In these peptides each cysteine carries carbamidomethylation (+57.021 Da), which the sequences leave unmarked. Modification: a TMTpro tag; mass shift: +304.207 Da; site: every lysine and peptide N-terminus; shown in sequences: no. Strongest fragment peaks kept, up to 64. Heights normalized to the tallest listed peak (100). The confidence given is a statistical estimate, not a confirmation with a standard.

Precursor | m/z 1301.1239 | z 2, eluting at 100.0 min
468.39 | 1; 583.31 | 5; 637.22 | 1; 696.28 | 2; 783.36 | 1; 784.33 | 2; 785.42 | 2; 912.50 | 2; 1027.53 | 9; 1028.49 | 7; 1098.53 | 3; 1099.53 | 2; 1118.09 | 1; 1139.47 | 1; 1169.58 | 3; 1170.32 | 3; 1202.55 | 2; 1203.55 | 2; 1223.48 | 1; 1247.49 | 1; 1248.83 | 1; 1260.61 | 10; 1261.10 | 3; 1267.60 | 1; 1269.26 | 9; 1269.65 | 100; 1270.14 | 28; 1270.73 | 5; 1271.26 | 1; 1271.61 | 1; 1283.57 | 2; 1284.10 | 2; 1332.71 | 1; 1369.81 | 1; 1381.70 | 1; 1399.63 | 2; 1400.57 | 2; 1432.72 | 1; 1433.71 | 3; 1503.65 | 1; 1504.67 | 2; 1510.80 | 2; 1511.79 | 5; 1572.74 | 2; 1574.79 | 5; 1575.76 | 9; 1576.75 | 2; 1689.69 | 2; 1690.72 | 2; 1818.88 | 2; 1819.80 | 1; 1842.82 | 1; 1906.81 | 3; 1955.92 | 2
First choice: YDLSEDAATETAM[Oxidation]VFGELYR [90%]
Modified residues: oxidation on M13 | Elemental formula: C108[13C]7H174N24[15N]2O40S | Theoretical neutral mass: 2600.2277 Da | Precursor mass error: +2.1 ppm
Ion assignments:
784.33: y6
1202.55: y10
1574.79: y14
583.31: b2
912.50: b5
1027.53: b6
1098.53: b7
1169.58: b8
1399.63: b10
1028.49: b6 13C
1099.53: b7 13C
1203.55: y10 13C
1400.57: b10 13C

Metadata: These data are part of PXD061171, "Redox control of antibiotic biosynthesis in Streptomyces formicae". The origin of the sample is Streptomyces formicae. Conditions of this sample: material: whole-cell biomass; medium: SFM agar; time: 5 days growth. enzyme=trypsin. Acquisition details: instrument Orbitrap Eclipse, fragmentation CID. Expect fragment mass errors of up to 0.5 m/z.